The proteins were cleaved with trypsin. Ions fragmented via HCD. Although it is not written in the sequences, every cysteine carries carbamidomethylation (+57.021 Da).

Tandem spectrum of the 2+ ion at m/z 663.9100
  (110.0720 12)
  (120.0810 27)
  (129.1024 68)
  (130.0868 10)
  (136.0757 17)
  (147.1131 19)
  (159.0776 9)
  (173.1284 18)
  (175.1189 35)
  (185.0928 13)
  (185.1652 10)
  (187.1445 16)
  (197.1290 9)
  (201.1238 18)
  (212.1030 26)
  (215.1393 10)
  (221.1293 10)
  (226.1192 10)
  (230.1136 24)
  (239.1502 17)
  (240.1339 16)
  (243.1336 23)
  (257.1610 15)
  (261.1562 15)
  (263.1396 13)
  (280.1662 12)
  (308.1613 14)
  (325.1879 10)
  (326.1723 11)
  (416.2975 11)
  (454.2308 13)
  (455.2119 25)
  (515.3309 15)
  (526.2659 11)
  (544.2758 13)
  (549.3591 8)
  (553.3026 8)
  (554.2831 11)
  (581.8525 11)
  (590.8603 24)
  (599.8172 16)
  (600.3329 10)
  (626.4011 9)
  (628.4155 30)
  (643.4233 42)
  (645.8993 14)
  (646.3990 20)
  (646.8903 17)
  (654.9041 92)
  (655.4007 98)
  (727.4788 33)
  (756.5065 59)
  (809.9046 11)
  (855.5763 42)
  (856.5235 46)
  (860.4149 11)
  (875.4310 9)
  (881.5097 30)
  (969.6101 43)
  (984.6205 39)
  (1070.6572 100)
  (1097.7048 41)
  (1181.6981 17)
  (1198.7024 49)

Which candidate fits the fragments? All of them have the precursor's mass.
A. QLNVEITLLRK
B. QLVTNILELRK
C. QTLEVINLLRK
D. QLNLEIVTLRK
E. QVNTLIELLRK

QTLEVINLLRK, choice C. How many b and y ions does each candidate match? 3 for A, 3 for B, 10 for C, 3 for D and 3 for E.

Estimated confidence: 0.99
Marked peaks:
* 147.1131 = y1
* 416.2975 = y3
* 643.4233 = y5
* 756.5065 = y6
* 855.5763 = y7
* 984.6205 = y8
* 1097.7048 = y9
* 549.3591 = y9²⁺
* 230.1136 = b2
* 590.8603 = b10²⁺
* 129.1024 = y1-H2O
* 130.0868 = y1-NH3
* 626.4011 = y5-NH3
* 212.1030 = b2-H2O
* 325.1879 = b3-H2O
* 326.1723 = b3-NH3
* 454.2308 = b4-H2O
* 455.2119 = b4-NH3
* 553.3026 = b5-H2O
* 554.2831 = b5-NH3
* 581.8525 = b10-H2O²⁺
* 654.9041 = prec-H2O²⁺
* 655.4007 = prec-NH3²⁺
* 187.1445 = int(TL-CO)
* 197.1290 = int(TL-H2O)
* 215.1393 = int(TL)
* 243.1336 = int(LE)